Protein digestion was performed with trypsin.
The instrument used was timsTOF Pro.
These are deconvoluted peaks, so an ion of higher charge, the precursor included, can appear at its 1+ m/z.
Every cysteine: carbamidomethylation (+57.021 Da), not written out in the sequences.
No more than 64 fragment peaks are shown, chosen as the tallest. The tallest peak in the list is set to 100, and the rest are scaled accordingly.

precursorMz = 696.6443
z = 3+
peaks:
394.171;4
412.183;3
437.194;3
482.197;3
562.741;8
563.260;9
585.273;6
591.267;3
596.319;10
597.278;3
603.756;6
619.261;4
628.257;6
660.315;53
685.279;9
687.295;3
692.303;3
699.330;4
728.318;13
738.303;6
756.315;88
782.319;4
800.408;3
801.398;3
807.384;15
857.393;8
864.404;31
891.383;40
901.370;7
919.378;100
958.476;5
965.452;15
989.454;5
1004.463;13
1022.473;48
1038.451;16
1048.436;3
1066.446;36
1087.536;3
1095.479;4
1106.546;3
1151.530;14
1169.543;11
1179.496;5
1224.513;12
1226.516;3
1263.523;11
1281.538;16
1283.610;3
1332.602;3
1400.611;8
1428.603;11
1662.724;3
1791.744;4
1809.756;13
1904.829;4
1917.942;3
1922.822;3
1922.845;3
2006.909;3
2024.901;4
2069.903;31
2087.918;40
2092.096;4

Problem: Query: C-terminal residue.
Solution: Phenylalanine (F).

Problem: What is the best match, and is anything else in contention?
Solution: HHHTDGAYFGTGFPHM(ox)LF [strong]

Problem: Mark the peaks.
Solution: {"563.260": "y4", "660.315": "y5", "807.384": "y6", "864.404": "y7", "965.452": "y8", "1022.473": "y9", "1169.543": "y10", "585.273": "y10++", "1332.602": "y11", "412.183": "b3", "628.257": "b5", "685.279": "b6", "756.315": "b7", "919.378": "b8", "1066.446": "b9", "1224.513": "b11", "1281.538": "b12", "1428.603": "b13", "1662.724": "b15", "1809.756": "b16", "1922.845": "b17", "596.319": "y5-CH4SO", "800.408": "y7-CH4SO", "958.476": "y9-CH4SO", "1004.463": "y9-H2O", "1151.530": "y10-H2O", "394.171": "b3-H2O", "738.303": "b7-H2O", "901.370": "b8-H2O", "1048.436": "b9-H2O", "603.756": "b11-H2O++", "1263.523": "b12-H2O", "1791.744": "b16-H2O", "1904.829": "b17-H2O", "728.318": "a7", "891.383": "a8", "1038.451": "a9", "1400.611": "a13", "2087.918": "p"}

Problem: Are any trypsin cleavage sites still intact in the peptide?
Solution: No missed sites.

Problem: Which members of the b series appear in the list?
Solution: b3, b5, b6, b7, b8, b9, b11, b12, b13, b15, b16 and b17.

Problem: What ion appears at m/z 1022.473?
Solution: m/z 1022.473 is y9: the last 9 residues (GTGFPHMLF), charge 1+.